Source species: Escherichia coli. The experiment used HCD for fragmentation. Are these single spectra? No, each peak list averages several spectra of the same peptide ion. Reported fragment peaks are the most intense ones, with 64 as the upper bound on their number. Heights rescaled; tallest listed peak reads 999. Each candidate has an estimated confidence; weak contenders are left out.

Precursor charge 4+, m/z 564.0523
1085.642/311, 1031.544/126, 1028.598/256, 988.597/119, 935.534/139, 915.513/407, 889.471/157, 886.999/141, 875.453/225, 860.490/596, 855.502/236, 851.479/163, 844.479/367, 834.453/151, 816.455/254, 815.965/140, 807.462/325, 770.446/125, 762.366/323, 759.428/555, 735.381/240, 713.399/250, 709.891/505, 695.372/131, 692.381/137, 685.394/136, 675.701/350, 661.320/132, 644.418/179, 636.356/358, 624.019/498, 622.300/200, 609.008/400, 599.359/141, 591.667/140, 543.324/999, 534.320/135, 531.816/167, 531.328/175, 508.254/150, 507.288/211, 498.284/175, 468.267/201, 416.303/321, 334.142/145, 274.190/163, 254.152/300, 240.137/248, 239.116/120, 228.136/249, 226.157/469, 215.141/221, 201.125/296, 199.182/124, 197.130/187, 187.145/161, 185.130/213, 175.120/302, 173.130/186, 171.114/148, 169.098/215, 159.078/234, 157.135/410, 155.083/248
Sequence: ALAE[Carboxy]HGIVFGEPKTDIDKIR (very strong, 99%)
Elemental formula: C100H161N27O32
Theoretical neutral mass: 2252.1801 Da
Intensity explained: 43%
Bonds covered: 12 of 19
Source protein: Dihydrolipoyl dehydrogenase (lpdA, P0A9P0)
Residues: 68-87
Taxon: Escherichia coli
Peak labels: [(157.135, "a2"), (171.114, "internal GI"), (175.120, "y1"), (185.130, "b2"), (226.157, "internal PK"), (334.142, "internal FGE"), (416.303, "y3"), (531.328, "y4"), (534.320, "y9-H2O²⁺"), (543.324, "y9²⁺"), (609.008, "y16³⁺"), (636.356, "y11²⁺"), (644.418, "y5"), (709.891, "y12²⁺"), (807.462, "y14-NH3²⁺"), (815.965, "y14²⁺"), (816.455, "y14²⁺ M+1"), (844.479, "y15²⁺"), (860.490, "y7"), (1031.544, "b19-NH3²⁺"), (1085.642, "y9")]